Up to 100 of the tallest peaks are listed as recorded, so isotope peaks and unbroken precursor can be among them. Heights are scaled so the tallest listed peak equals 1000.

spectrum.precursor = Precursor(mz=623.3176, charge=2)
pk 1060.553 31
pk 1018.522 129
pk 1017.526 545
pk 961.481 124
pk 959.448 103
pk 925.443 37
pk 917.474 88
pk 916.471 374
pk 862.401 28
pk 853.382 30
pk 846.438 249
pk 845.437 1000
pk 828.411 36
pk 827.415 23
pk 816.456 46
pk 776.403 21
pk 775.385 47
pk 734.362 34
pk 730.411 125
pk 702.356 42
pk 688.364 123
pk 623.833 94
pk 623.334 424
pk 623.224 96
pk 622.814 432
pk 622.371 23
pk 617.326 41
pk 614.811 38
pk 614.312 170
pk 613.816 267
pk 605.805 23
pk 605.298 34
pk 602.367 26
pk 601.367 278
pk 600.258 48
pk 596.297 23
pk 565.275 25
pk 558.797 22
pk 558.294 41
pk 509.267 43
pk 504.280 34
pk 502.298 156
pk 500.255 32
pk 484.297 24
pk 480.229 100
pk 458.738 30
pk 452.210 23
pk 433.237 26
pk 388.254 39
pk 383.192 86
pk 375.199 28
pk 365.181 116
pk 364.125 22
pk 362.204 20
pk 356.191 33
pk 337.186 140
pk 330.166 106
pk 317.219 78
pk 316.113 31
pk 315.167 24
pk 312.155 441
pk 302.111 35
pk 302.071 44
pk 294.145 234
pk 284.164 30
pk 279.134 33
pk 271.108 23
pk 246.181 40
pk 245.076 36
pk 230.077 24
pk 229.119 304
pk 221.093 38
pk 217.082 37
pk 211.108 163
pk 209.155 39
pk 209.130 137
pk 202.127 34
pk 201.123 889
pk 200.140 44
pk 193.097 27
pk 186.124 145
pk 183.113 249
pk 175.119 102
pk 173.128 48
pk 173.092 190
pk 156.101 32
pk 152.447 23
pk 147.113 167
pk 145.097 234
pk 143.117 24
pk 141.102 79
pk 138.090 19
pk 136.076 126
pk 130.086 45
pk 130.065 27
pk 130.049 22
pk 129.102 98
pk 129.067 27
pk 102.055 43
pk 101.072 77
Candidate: EVTADEVNAAVK (prob. 99%)
Modifications: none | Formula: C52H88N14O21 | Calculated mass: 1244.6248 Da | Mass error: -3.4 ppm | Matched intensity: 57% | Bond coverage: 10 of 11 | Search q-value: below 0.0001 | Organism: Liquorilactobacillus hordei | Measured neutral mass: 1244.621 Da
Ion assignments: a1 = 102.055 | y1-H2O = 129.102 | y1-NH3 = 130.086 | internal TA-CO = 145.097 | y1 = 147.113 | internal TA = 173.092 | a2 = 201.123 | a2 iso1 = 202.127 | b2-H2O = 211.108 | internal DE-CO = 217.082 | b2 = 229.119 | internal DE = 245.076 | y2 = 246.181 | b3-H2O = 312.155 | internal ADE = 316.113 | y3 = 317.219 | b3 = 330.166 | internal VNAA = 356.191 | b4-H2O = 383.192 | y4 = 388.254 | y9^2+ = 458.738 | y10-H2O^2+ = 500.255 | y5 = 502.298 | y10^2+ = 509.267 | y6 = 601.367 | y6 iso1 = 602.367 | y7 = 730.411 | y8-NH3 = 828.411 | y8 = 845.437 | y8 iso1 = 846.438 | y9 = 916.471 | y9 iso1 = 917.474 | y10 = 1017.526 | y10 iso1 = 1018.522

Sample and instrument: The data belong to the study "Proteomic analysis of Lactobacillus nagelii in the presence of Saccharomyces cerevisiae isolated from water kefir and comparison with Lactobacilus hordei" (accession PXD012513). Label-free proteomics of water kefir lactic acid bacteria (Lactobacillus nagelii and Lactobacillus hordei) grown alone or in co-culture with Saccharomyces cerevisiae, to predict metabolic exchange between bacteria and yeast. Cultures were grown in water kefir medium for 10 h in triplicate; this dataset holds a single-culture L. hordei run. The protease used was trypsin. Fragmentation was carried out by HCD, with Q Exactive HF as the instrument.